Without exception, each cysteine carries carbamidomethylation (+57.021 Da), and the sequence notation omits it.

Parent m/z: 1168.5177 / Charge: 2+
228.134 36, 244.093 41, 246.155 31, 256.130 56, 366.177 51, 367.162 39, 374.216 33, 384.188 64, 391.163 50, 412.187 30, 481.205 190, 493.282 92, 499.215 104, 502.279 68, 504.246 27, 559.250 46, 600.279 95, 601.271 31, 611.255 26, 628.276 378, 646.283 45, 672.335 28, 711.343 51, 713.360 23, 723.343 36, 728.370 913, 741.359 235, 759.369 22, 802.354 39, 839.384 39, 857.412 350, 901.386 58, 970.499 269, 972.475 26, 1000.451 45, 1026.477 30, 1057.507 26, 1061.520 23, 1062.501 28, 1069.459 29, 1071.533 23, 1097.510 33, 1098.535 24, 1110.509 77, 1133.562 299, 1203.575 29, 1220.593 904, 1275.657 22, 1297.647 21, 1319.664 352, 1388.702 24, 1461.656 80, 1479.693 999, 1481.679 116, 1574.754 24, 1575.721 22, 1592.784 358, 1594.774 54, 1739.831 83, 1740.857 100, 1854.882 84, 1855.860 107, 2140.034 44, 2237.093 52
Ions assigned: 228.134 (internal VQ) | 244.093 (internal QD) | 246.155 (y2) | 256.130 (b3-H3PO4) | 374.216 (y3) | 384.188 (b4-H3PO4) | 391.163 (internal QDF) | 499.215 (b5-H3PO4) | 502.279 (y4) | 504.246 (internal QDFI) | 646.283 (b6-H3PO4) | 711.343 (y6-NH3) | 728.370 (y6) | 759.369 (b7-H3PO4) | 857.412 (y7) | 970.499 (y8) | 1133.562 (y9) | 1203.575 (y10-NH3) | 1220.593 (y10) | 1319.664 (y11) | 1479.693 (y12) | 1574.754 (y13-H2O) | 1592.784 (y13) | 1739.831 (y14) | 1854.882 (y15)
Putative IDs:
- S[+79.9663]SVQDFICVSYLEPEQQAR (confidence 0.80)
- SS[+79.9663]VQDFICVSYLEPEQQAR (confidence 0.15)
Protein: Ras and Rab interactor 3 (RIN3, Q8TB24)
Residues: 874-892
Taxon: Homo sapiens

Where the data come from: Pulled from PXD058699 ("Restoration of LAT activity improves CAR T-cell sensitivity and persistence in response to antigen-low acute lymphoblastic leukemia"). Taxonomy: Homo sapiens. The proteins were cleaved with trypsin. Instrument = Q Exactive HF-X. Where isotope peaks gave a fragment's charge, it was converted to its singly charged m/z.